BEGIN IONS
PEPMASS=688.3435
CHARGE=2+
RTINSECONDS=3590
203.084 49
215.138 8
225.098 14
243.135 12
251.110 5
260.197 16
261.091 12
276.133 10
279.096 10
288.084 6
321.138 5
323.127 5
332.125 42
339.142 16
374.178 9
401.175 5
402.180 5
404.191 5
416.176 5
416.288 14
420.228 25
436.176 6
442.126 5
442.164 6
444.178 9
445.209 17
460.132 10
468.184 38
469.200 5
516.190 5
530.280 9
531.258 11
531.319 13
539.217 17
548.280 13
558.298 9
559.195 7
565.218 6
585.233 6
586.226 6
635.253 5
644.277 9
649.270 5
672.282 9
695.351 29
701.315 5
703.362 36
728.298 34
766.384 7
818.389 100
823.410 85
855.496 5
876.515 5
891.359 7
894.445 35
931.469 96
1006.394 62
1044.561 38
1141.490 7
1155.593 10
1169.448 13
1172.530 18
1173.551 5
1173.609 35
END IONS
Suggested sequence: AMELLDGDDGVLK
Confidence in the match: 99%
Modifications: none
Bond coverage: 8 of 12
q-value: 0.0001
Residues whose order the peaks leave open: A1-M2, G7-D8, G10-V11, L12-K13
Interpreted peaks:
  203.084 b2
  215.138 EL-CO internal
  243.135 EL internal
  260.197 y2
  261.091 ME internal
  288.084 DGD internal
  332.125 b3
  416.288 y4
  445.209 b4
  531.319 y5
  558.298 b5
  703.362 y7
  818.389 y8
  931.469 y9
  1044.561 y10
  1155.593 y11-H2O
  1173.609 y11

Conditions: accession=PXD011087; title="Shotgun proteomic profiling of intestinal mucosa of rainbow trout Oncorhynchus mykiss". organism=Oncorhynchus mykiss. The sample: material: posterior intestinal mucosa; treatment: mock exposure (sterile tryptic soya broth); time: 3 days post exposure; extract: FASP tryptic digest. Protease used: trypsin. The mass spectrometer was TripleTOF 5600.